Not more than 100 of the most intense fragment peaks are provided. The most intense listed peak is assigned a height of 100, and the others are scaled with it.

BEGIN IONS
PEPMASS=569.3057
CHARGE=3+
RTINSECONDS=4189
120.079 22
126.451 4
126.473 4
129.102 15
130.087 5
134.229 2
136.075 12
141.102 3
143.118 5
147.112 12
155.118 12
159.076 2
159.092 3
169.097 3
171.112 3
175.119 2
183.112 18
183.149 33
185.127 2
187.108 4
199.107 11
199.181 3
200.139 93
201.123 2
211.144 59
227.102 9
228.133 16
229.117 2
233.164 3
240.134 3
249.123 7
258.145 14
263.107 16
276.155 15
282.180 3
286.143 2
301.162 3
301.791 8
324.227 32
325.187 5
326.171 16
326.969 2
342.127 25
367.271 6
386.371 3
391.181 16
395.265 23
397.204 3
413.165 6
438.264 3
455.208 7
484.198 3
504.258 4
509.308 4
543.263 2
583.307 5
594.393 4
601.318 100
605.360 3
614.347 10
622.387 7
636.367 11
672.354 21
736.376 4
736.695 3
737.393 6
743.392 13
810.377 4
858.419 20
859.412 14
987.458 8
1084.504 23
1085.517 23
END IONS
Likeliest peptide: NLPLLAPEDAAPLDEK
Est. probability: 99%
Formula: C76H124N18O26 | Calculated mass: 1704.8934 Da | Precursor error: +1.1 ppm | Intensity explained: 76% | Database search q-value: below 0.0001 | Protein's organism: Sordaria macrospora | Measured neutral mass: 1704.895 Da
Ions assigned: y1-18 at 129.102 | y1-17 at 130.087 | int AP-28 at 141.102 | y1 at 147.112 | int AP at 169.097 | int LP-28 at 183.149 | int LA at 185.127 | int PE-28 at 199.107 | a2 at 200.139 | int LD-28 at 201.123 | int LP at 211.144 | int PE at 227.102 | b2 at 228.133 | int LD at 229.117 | int AAP at 240.134 | y2-18 at 258.145 | y2 at 276.155 | int LAP at 282.180 | y5^2 at 301.162 | int LPL at 324.227 | b3 at 325.187 | int PLD at 326.171 | int PED at 342.127 | y3 at 391.181 | int PLLA at 395.265 | int APLD at 397.204 | int APED at 413.165 | b4 at 438.264 | int PEDAA at 484.198 | y4 at 504.258 | y5-18 at 583.307 | a6 at 594.393 | y5 at 601.318 | b6-17 at 605.360 | b6 at 622.387 | y6 at 672.354 | y7 at 743.392 | y8 at 858.419 | y9 at 987.458 | y10 at 1084.504 | y10 13C at 1085.517

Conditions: Biological source: Sordaria macrospora. Experimental condition: strain: R19027 (wild type); genotype: wild type; genome: PRJNA391581; material: mycelium; time: 7 days; medium: BMM liquid medium; method: trypsin digestion, pH 8. enzyme=trypsin.